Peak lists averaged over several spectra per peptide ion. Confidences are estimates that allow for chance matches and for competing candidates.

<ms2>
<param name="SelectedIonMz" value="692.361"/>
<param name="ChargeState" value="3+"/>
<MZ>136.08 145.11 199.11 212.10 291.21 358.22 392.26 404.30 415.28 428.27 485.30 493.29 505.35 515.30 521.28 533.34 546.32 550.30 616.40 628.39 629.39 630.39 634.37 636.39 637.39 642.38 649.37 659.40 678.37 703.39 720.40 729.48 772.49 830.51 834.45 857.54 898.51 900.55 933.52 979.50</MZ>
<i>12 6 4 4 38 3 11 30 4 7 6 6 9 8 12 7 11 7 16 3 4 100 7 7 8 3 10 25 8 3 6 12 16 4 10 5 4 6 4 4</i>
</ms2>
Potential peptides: {"(+144.10)-LEYVANVYSDVYSHK(+144.10)": "99%"}
Elemental formula: C90[13C]6H143N21[15N]2O28; Calculated monoisotopic mass: 2074.0615 Da; Intensity explained: 25%; Backbone bonds with an ion: 9 of 14; Residues whose order the peaks leave open: L1-Y3, S9-V11, Y12-S13
Fragment assignments: 291.21 is y1 | 136.08 is imm(Y) | 649.37 is b4 | 834.45 is b6 | 678.37 is y4 | 550.30 is b3 | 428.27 is y2 | 145.11 is cleaved tag | 720.40 is b5 | 979.50 is y7 | 933.52 is b7

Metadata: This one is from Plasmodium falciparum. Fragmentation was carried out by HCD.